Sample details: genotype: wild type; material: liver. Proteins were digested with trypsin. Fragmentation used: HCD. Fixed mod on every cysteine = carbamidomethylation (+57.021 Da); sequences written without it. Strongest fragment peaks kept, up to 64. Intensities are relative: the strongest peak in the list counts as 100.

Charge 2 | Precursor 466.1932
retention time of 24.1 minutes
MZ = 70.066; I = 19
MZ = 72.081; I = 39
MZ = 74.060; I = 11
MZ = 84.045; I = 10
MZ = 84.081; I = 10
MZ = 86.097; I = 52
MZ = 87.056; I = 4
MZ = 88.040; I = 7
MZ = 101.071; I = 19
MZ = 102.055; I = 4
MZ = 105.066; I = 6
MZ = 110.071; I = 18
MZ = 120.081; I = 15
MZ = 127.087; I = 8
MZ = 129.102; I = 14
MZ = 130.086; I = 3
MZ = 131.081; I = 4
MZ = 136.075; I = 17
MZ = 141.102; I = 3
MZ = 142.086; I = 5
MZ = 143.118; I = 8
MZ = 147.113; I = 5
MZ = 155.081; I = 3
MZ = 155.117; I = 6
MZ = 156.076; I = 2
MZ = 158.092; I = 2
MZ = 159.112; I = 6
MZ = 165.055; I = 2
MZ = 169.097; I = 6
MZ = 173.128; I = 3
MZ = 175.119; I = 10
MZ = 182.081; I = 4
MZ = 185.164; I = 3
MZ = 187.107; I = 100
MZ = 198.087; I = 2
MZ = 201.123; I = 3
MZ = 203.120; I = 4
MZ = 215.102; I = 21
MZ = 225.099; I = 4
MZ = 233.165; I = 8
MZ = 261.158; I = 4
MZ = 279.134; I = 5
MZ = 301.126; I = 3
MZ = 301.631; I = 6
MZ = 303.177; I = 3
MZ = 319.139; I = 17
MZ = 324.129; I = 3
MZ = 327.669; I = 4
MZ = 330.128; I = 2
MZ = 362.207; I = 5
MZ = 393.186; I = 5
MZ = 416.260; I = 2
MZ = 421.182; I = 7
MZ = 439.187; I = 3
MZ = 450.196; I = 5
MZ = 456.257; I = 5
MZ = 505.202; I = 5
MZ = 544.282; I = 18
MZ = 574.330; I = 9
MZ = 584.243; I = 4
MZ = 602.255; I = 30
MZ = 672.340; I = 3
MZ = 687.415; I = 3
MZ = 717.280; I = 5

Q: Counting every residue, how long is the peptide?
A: Its length is 8 residues.

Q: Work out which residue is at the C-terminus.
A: Y, tyrosine.

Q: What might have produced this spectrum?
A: DVDPGEHY - 98%

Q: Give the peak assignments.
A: 182.08 [y1]; 319.14 [y2]; 505.20 [y4]; 602.26 [y5]; 301.63 [y5 2+]; 717.28 [y6]; 215.10 [b2]; 330.13 [b3]; 584.24 [y5-H2O]; 88.04 [a1]; 187.11 [a2]; 127.09 [int(PG-CO)]; 155.08 [int(PG)]; 324.13 [int(GEH)]; 421.18 [int(PGEH)]; 70.07 [imm P]; 72.08 [imm V]; 84.05 [imm E-H2O]; 102.06 [imm E]; 110.07 [imm H]; 136.08 [imm Y]